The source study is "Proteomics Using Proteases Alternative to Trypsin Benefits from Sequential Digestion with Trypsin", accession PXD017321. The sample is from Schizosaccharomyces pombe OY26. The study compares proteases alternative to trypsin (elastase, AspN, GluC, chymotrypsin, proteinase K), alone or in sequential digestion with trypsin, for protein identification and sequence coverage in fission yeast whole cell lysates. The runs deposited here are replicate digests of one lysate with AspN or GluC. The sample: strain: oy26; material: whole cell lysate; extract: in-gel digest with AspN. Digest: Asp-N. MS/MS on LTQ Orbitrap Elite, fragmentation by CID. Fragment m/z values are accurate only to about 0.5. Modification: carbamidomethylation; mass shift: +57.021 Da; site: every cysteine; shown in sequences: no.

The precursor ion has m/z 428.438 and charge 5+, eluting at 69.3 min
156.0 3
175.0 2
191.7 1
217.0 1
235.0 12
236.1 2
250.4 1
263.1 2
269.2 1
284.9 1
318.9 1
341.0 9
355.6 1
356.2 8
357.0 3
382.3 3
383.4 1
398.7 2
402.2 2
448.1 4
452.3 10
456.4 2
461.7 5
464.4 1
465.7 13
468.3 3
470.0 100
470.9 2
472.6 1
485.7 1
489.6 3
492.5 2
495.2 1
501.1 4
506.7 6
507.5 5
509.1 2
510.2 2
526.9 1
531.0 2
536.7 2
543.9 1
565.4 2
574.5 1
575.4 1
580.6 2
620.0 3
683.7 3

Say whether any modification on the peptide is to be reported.
No reportable modification.

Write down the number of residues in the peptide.
The peptide has 18 residues.

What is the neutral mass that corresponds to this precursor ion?
Applying (m/z − 1.00728) × 5 yields 2137.154 Da.

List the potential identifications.
DFAERHGYIRGVVQKIIH
Est. probability: 99%
Close rivals: nothing close

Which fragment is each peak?
156.0 is y1+, 235.0 is a2+, 382.3 is y3+, 383.4 is y3+ isotope, 510.2 is y4+